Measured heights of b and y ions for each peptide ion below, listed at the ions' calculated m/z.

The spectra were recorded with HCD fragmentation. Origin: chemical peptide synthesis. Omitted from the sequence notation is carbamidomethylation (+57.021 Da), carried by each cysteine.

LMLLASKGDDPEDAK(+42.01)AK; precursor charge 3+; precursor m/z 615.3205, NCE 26
147.113 ... 20 [y1+]
245.132 ... 310 [b2+]
358.216 ... 130 [b3+]
400.711 ... 80 [y7++]
459.293 ... 50 [y4+]
471.300 ... 20 [b4+]
574.320 ... 40 [y5+]
608.296 ... 40 [y11++]
651.812 ... 120 [y12++]
687.331 ... 460 [y13++]
703.362 ... 10 [y6+]
743.873 ... 430 [y14++]
800.415 ... 1000 [y7+]
865.935 ... 130 [y16++]
915.442 ... 20 [y8+]
1044.539 ... 30 [b10+]
1087.490 ... 100 [y10+]

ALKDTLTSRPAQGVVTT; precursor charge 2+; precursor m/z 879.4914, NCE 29
120.066 ... 30 [y1+]
185.128 ... 90 [b2+]
221.113 ... 260 [y2+]
313.223 ... 60 [b3+]
320.182 ... 50 [y3+]
428.250 ... 360 [b4+]
476.271 ... 10 [y5+]
493.785 ... 30 [b9++]
529.298 ... 180 [b5+]
604.330 ... 20 [y6+]
641.859 ... 110 [b12++]
642.382 ... 220 [b6+]
670.370 ... 520 [b13++]
675.367 ... 20 [y7+]
719.904 ... 1000 [b14++]
743.430 ... 80 [b7+]
769.438 ... 820 [b15++]
772.420 ... 140 [y8+]
787.431 ... 270 [y15++]
819.962 ... 330 [b16++]
830.462 ... 30 [b8+]
843.973 ... 30 [y16++]
928.521 ... 110 [y9+]
986.563 ... 320 [b9+]
1015.553 ... 280 [y10+]
1083.616 ... 20 [b10+]
1116.601 ... 550 [y11+]
1154.653 ... 100 [b11+]
1229.685 ... 270 [y12+]
1282.711 ... 160 [b12+]
1330.733 ... 290 [y13+]
1339.733 ... 70 [b13+]
1438.801 ... 210 [b14+]
1445.759 ... 480 [y14+]
1537.870 ... 120 [b15+]
1573.854 ... 60 [y15+]

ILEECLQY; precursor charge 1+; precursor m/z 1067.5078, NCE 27
182.081 ... 20 [y1+]
227.175 ... 300 [b2+]
310.140 ... 290 [y2+]
356.218 ... 290 [b3+]
423.224 ... 60 [y3+]
485.261 ... 360 [b4+]
583.254 ... 190 [y4+]
645.291 ... 1000 [b5+]
712.297 ... 40 [y5+]
758.375 ... 500 [b6+]
886.434 ... 420 [b7+]
954.424 ... 20 [y7+]

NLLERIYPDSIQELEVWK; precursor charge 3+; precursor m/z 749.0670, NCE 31
147.113 ... 300 [y1+]
228.134 ... 450 [b2+]
313.685 ... 60 [b5++]
333.192 ... 770 [y2+]
341.218 ... 160 [b3+]
370.227 ... 30 [b6++]
432.261 ... 300 [y3+]
451.758 ... 20 [b7++]
466.248 ... 50 [y7++]
470.261 ... 20 [b4+]
522.790 ... 20 [y8++]
557.798 ... 20 [b9++]
561.303 ... 270 [y4+]
601.314 ... 80 [b10++]
626.362 ... 260 [b5+]
672.346 ... 220 [y11++]
674.387 ... 410 [y5+]
739.446 ... 430 [b6+]
753.877 ... 50 [y12++]
786.407 ... 100 [b13++]
803.430 ... 600 [y6+]
888.470 ... 100 [y14++]
902.509 ... 1000 [b7+]
931.488 ... 750 [y7+]
952.991 ... 250 [y15++]
1009.533 ... 750 [y16++]
1044.572 ... 90 [y8+]
1066.075 ... 40 [y17++]
1114.589 ... 290 [b9+]
1131.604 ... 120 [y9+]
1201.621 ... 440 [b10+]
1246.631 ... 80 [y10+]
1314.705 ... 150 [b11+]
1343.684 ... 200 [y11+]

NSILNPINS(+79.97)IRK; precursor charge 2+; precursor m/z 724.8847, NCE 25
147.113 ... 80 [y1+]
202.082 ... 210 [b2+]
303.214 ... 70 [y2+]
315.166 ... 790 [b3+]
416.298 ... 70 [y3+]
428.250 ... 410 [b4+]
454.242 ... 50 [y7++]
511.263 ... 110 [y8++]
542.293 ... 300 [b5+]
567.805 ... 150 [y9++]
583.296 ... 50 [y4+]
624.347 ... 120 [y10++]
651.832 ... 30 [b11++]
697.339 ... 120 [y5+]
752.430 ... 60 [b7+]
907.476 ... 1000 [y7+]
1021.519 ... 480 [y8+]
1134.603 ... 320 [y9+]
1247.687 ... 20 [y10+]

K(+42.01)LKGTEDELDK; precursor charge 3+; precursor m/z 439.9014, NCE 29
147.113 ... 490 [y1+]
262.140 ... 770 [y2+]
284.197 ... 230 [b2+]
285.684 ... 110 [b5++]
310.150 ... 50 [y5++]
350.205 ... 170 [b6++]
375.224 ... 690 [y3+]
407.719 ... 280 [b7++]
412.292 ... 60 [b3+]
469.313 ... 140 [b4+]
472.240 ... 80 [b8++]
504.266 ... 430 [y4+]
517.754 ... 290 [y9++]
570.361 ... 430 [b5+]
574.296 ... 160 [y10++]
619.293 ... 1000 [y5+]
699.404 ... 160 [b6+]
748.336 ... 230 [y6+]
814.430 ... 190 [b7+]
849.384 ... 20 [y7+]
906.405 ... 190 [y8+]
943.473 ... 120 [b8+]

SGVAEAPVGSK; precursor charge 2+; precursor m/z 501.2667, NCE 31
145.061 ... 80 [b2+]
147.113 ... 30 [y1+]
234.145 ... 30 [y2+]
244.129 ... 360 [b3+]
291.166 ... 150 [y3+]
315.166 ... 60 [b4+]
379.706 ... 20 [y8++]
390.235 ... 20 [y4+]
429.240 ... 10 [y9++]
444.209 ... 20 [b5+]
487.287 ... 470 [y5+]
558.325 ... 430 [y6+]
612.299 ... 20 [b7+]
687.367 ... 440 [y7+]
758.404 ... 1000 [y8+]
857.473 ... 40 [y9+]
914.494 ... 10 [y10+]

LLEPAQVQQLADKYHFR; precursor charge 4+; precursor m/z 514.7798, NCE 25
227.175 ... 330 [b2+]
356.218 ... 90 [b3+]
375.706 ... 30 [y5++]
433.219 ... 20 [y6++]
435.895 ... 20 [y10+++]
453.271 ... 20 [b4+]
459.246 ... 20 [y3+]
468.738 ... 90 [y7++]
468.918 ... 40 [y11+++]
511.604 ... 30 [y12+++]
524.308 ... 30 [b5+]
525.280 ... 100 [y8++]
535.283 ... 60 [y13+++]
567.634 ... 1000 [y14+++]
589.309 ... 180 [y9++]
610.648 ... 160 [y15+++]
622.310 ... 20 [y4+]
648.343 ... 20 [y16+++]
652.366 ... 90 [b6+]
653.339 ... 230 [y10++]
702.873 ... 210 [y11++]
750.405 ... 10 [y5+]
751.435 ... 20 [b7+]
766.902 ... 60 [y12++]
802.421 ... 50 [y13++]
850.947 ... 90 [y14++]

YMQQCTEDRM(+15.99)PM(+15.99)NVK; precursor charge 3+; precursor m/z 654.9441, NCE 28
147.113 ... 44 [y1+]
295.111 ... 167 [b2+]
423.170 ... 78 [b3+]
454.228 ... 22 [y7++]
511.742 ... 67 [y8++]
551.228 ... 244 [b4+]
576.263 ... 44 [y9++]
604.312 ... 33 [y5+]
626.787 ... 122 [y10++]
706.802 ... 322 [y11++]
751.348 ... 22 [y6+]
770.831 ... 456 [y12++]
834.861 ... 1000 [y13++]
900.381 ... 278 [y14++]
907.449 ... 33 [y7+]
908.860 ... 22 [b14++]

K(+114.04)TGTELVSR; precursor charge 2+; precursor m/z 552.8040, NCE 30
175.119 ... 50 [y1+]
262.151 ... 140 [y2+]
344.193 ... 180 [b2+]
361.219 ... 90 [y3+]
401.214 ... 30 [b3+]
474.303 ... 110 [y4+]
502.262 ... 30 [b4+]
603.346 ... 100 [y5+]
631.305 ... 30 [b5+]
704.394 ... 90 [y6+]
744.389 ... 50 [b6+]
761.415 ... 1000 [y7+]
843.457 ... 50 [b7+]
862.463 ... 430 [y8+]